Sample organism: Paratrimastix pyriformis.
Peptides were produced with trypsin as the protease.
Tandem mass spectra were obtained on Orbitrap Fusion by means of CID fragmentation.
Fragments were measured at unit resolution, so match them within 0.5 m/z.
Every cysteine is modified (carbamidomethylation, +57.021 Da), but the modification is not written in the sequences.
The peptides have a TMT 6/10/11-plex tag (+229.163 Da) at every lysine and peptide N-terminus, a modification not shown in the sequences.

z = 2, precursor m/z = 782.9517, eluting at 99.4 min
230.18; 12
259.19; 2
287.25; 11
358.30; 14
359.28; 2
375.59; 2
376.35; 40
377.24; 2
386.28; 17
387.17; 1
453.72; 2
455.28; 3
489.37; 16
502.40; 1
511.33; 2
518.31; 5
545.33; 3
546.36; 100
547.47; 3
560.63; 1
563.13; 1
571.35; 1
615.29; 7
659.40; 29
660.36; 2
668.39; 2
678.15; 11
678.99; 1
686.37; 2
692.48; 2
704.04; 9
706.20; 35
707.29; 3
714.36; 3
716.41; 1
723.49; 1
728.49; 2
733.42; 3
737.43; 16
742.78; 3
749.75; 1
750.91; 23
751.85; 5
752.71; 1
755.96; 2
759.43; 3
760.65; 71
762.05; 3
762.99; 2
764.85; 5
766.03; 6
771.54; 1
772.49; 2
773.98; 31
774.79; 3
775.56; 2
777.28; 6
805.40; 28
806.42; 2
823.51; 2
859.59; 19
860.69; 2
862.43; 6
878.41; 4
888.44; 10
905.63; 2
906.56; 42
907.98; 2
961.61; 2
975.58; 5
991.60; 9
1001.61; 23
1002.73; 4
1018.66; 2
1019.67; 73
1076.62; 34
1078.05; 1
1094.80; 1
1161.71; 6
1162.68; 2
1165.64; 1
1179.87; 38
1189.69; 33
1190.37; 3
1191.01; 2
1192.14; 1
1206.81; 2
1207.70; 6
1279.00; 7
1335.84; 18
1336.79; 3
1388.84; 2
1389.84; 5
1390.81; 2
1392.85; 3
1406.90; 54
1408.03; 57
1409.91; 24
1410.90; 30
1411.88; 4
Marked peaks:
376.35,y1 +K
489.37,y2 +L
659.40,y4 +IG
760.65,y5 +T
859.59,y6 +V
1019.67,y7 +C
1179.87,y8 +C
287.25,b1 +G
386.28,b2 +V
706.20,b4 +CC
805.40,b5 +V
906.56,b6 +T
1076.62,b8 +IG
1189.69,b9 +L
888.44,b6-18
1001.61,b7-18
259.19,a1
518.31,a3
991.60,a7
358.30,a2 or y1-18
546.36,b3 or y3
773.98,prec-18^2+
377.24,y1 iso1
387.17,b2 iso1
660.36,y4 iso1
707.29,b4 iso1
806.42,b5 iso1
860.69,y6 iso1
ID: GVCCVTIGLK (99%)
Chemical formula: C62[13C]8H123N15[15N]2O18S2
Calculated mass: 1563.8883 Da
Intensity explained: 62%
Backbone bonds with an ion: 8 of 9
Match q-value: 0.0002
From protein: Phytoene desaturase (PAPYR_2440, A0ABQ8UQD9)
Location: 324-333
Order not shown by the fragments: I7-G8